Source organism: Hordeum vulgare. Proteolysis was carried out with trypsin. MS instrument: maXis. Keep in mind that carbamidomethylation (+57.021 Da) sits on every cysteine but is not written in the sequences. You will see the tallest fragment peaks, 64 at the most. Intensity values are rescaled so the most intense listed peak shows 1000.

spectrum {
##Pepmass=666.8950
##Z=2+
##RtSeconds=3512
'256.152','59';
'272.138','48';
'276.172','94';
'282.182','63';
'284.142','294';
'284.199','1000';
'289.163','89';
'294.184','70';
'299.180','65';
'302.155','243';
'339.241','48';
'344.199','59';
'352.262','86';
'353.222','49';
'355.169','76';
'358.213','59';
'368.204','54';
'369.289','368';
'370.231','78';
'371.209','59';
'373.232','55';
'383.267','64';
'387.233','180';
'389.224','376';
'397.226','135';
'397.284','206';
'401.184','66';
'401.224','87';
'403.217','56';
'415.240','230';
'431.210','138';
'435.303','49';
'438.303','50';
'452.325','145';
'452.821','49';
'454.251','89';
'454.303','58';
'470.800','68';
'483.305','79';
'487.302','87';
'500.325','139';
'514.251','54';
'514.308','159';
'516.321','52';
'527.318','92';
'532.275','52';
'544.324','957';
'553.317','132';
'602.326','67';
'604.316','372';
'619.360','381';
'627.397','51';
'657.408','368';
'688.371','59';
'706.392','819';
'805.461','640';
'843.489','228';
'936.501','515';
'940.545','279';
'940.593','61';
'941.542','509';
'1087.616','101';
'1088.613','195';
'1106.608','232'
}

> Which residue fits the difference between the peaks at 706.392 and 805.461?
Subtraction gives 99.069, which matches the residue mass of valine (V) (99.068).

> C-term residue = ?
Arginine (R).

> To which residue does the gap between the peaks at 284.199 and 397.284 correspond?
Between the peaks lies a gap of 113.085, matching leucine or isoleucine (L/I), for which the residue mass is 113.084.

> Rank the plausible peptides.
LLGLMVSPFVTR [99%]

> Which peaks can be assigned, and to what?
276.17 is y_2; 284.20 is b_3; 302.16 is internal-GLM; 344.20 is internal-LMV; 358.21 is y_3-NH3; 369.29 is a_4; 397.28 is b_4; 401.22 is internal-GLMV; 415.24 is internal-LGLM; 619.36 is y_5; 627.40 is b_6; 706.39 is y_6; 805.46 is y_7; 936.50 is y_8; 940.55 is b_9-H2O; 1106.61 is y_10

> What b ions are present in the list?
b3, b4 and b6.

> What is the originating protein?
glutathione transferase (LOC123412753, A0A8I7BJY4), residues 58 to 69; the same sequence is also encoded elsewhere (other genes: 2).